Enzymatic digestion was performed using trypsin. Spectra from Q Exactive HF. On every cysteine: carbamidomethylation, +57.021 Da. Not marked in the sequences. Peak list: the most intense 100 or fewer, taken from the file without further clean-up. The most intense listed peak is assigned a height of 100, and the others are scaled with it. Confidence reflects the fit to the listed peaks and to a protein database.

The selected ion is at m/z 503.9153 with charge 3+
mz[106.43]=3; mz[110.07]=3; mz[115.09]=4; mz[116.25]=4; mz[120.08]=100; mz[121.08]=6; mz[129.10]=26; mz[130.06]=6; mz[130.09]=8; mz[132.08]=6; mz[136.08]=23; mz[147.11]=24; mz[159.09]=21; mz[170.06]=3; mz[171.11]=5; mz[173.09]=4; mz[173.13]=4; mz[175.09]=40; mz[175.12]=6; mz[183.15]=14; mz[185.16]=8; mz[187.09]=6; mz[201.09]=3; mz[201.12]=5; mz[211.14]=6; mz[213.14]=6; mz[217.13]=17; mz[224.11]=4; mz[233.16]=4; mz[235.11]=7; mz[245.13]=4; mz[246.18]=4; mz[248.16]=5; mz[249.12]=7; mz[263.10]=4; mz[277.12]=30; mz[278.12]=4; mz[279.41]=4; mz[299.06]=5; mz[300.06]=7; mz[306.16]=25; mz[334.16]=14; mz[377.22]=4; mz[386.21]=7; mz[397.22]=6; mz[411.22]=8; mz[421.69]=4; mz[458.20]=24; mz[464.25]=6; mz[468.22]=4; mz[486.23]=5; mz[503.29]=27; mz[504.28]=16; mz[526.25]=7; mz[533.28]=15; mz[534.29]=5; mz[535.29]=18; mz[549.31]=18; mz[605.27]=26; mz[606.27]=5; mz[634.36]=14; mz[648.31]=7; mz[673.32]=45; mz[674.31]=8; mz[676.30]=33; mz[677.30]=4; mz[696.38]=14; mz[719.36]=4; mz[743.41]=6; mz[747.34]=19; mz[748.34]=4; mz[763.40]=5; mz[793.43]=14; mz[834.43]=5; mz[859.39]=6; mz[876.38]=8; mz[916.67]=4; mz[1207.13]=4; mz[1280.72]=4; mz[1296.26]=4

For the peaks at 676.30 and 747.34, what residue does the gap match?
A residue mass of 71.04, that of alanine (A), matches the observed gap of 71.04.

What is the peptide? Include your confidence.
{"RADDFAAEVASMVK": "99%"}

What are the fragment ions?
120.08 Imm-F, 121.08 Imm-F 13C, 129.10 y1-H2O, 130.09 y1-NH3, 147.11 y1, 171.11 internal-VA, 173.09 internal-AE-CO, 201.09 internal-AE, 246.18 y2, 377.22 y3, 458.20 b4, 464.25 y4, 535.29 y5, 605.27 b5, 606.27 b5 13C, 634.36 y6, 648.31 a6, 673.32 b13-H2O++, 676.30 b6, 747.34 b7, 748.34 b7 13C, 763.40 y7, 834.43 y8, 876.38 b8

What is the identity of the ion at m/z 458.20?
That peak, m/z 458.20, is b4: the first 4 residues (RADD), charge 1+.

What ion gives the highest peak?
m/z 120.08 is due to Imm-F, that is, the immonium ion of phenylalanine.

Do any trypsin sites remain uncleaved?
Count: 1. Location: after R1.